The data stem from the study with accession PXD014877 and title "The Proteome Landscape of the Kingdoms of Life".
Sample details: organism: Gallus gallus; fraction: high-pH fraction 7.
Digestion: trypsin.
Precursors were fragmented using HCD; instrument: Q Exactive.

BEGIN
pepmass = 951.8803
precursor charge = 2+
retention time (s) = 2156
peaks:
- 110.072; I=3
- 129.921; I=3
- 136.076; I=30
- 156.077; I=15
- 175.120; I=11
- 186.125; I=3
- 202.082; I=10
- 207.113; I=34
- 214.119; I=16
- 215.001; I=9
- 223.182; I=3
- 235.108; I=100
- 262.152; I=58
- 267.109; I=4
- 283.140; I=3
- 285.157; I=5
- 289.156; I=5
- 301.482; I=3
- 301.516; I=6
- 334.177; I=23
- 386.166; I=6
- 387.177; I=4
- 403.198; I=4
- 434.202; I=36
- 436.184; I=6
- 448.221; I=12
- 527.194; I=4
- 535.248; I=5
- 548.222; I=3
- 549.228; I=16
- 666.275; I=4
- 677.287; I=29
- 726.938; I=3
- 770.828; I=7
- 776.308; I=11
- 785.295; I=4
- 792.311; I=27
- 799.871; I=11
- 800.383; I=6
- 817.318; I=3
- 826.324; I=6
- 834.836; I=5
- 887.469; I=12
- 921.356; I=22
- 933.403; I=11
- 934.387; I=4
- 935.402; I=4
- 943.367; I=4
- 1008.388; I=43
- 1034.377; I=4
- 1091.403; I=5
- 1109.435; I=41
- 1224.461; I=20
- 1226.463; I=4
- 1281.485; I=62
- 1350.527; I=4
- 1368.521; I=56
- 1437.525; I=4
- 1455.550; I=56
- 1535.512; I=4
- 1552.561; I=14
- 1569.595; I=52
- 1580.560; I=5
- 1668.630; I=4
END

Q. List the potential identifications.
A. YAVNSSGDTSEDQDGDSR
P(correct): 99%

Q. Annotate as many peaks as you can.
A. Y immonium at 136.076 | y1 at 175.120 | int. VN-CO at 186.125 | int. NS at 202.082 | a2 at 207.113 | int. VN at 214.119 | b2 at 235.108 | y2 at 262.152 | int. AVN at 285.157 | b3 at 334.177 | y4 at 434.202 | b4 at 448.221 | b5 at 535.248 | y5 at 549.228 | y6 at 677.287 | y15++ at 785.295 | y7 at 792.311 | y16-NH3++ at 826.324 | y16++ at 834.836 | y8 at 921.356 | p-NH3++ at 943.367 | y9 at 1008.388 | y10 at 1109.435 | y11 at 1224.461 | y12 at 1281.485 | y13 at 1368.521 | y14-H2O at 1437.525 | y14 at 1455.550 | y15-NH3 at 1552.561 | y15 at 1569.595

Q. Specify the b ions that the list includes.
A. b2, b3, b4 and b5.

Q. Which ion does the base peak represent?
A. The peak at m/z 235.108 comes from b2, that is, the first 2 residues (YA), charge 1+.

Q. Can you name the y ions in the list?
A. y1, y2, y4, y5, y6, y7, y8, y9, y10, y11, y12, y13, y14, y15 and y16.

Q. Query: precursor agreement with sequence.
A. Calc. m/z 951.8828, error -2.7 ppm.